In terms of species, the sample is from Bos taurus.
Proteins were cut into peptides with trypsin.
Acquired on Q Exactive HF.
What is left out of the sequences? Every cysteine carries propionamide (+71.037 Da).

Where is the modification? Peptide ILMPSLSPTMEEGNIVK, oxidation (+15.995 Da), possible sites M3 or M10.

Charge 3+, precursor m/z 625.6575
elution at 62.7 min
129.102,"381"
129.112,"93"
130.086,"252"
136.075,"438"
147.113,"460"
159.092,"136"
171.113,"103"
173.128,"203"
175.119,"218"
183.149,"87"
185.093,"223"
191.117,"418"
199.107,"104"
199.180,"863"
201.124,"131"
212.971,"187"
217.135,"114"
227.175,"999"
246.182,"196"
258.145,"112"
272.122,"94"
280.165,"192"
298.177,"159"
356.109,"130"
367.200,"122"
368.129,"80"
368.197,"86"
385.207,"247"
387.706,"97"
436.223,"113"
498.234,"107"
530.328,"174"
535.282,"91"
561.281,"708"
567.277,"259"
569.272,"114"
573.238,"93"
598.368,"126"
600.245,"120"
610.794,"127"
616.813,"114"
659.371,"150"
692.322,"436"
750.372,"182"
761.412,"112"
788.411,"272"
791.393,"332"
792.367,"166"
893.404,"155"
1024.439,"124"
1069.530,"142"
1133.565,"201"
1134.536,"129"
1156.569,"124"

M10 is the modified position, so the peptide reads ILMPSLSPTM(ox)EEGNIVK. y(10)^2 at 567.277, y(11)^2 at 610.794 and y(10) at 1133.565 will fit M10 but will not fit M3.

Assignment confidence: 0.99
Explained peaks:
147.113,y(1)
246.182,y(2)
530.328,y(5)
659.371,y(6)
788.411,y(7)
1133.565,y(10)
567.277,y(10)^2
610.794,y(11)^2
227.175,b(2)
129.102,y(1)-H2O
130.086,y(1)-NH3
535.282,y(10)-CH4SO^2
750.372,y(14)-H2O^2
1069.530,b(10)-H2O
199.180,a(2)
280.165,PSL-H2O internal
298.177,PSL internal
385.207,PSLS internal